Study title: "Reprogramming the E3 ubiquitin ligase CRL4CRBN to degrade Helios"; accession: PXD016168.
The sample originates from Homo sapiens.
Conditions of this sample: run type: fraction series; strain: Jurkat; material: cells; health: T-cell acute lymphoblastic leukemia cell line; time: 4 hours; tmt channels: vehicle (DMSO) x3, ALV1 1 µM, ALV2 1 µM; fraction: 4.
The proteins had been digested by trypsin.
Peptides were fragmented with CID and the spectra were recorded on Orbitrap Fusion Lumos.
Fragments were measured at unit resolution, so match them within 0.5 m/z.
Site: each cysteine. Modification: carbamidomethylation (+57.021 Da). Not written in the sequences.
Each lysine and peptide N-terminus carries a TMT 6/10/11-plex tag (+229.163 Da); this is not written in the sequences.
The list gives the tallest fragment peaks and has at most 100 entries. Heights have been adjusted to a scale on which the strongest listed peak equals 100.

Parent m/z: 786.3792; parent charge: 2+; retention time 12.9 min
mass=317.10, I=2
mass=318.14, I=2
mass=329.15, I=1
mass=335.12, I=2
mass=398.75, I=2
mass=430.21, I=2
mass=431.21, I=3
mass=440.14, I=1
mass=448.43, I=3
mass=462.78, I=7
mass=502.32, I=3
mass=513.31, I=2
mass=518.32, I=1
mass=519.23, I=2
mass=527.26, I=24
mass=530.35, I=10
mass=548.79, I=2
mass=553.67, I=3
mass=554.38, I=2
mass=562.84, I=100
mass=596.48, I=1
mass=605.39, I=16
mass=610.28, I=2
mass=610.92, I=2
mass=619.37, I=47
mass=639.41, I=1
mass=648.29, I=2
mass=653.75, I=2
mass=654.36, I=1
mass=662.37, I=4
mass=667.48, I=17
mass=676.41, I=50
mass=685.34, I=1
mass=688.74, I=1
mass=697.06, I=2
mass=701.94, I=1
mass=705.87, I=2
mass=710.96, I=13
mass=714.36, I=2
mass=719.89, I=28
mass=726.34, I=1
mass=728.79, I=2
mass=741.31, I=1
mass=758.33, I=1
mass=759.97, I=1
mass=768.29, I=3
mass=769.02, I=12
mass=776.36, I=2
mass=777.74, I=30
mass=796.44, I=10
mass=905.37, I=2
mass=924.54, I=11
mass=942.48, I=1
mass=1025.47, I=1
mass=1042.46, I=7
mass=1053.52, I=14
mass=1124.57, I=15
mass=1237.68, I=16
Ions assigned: 335.12 y3 +NSD, 519.23 y5 +AI, 648.29 y6 +E, 905.37 y8 +EQ, 1042.46 y9 +H, 530.35 b3 +NSV, 667.48 b4 +H, 796.44 b5 +E, 924.54 b6 +Q, 462.78 b6 2+, 1053.52 b7 +E, 527.26 b7 2+, 1124.57 b8 +A, 562.84 b8 2+, 1237.68 b9 +I, 619.37 b9 2+, 676.41 b10 2+ +N, 719.89 b11 2+ +S, 317.10 y3-H2O, 513.31 b3-NH3, 710.96 b11-H2O 2+, 777.74 p-H2O 2+
ID: NSVHEQEAINSD
Estimated confidence: 0.99
Precursor mass error: +0.8 ppm | Explained intensity: 83% | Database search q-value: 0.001 | Protein's organism: Homo sapiens | Observed mass: 1570.744 Da | Cleavage: one end was not made by the enzyme | Order not fixed by the main ion series: N1-V3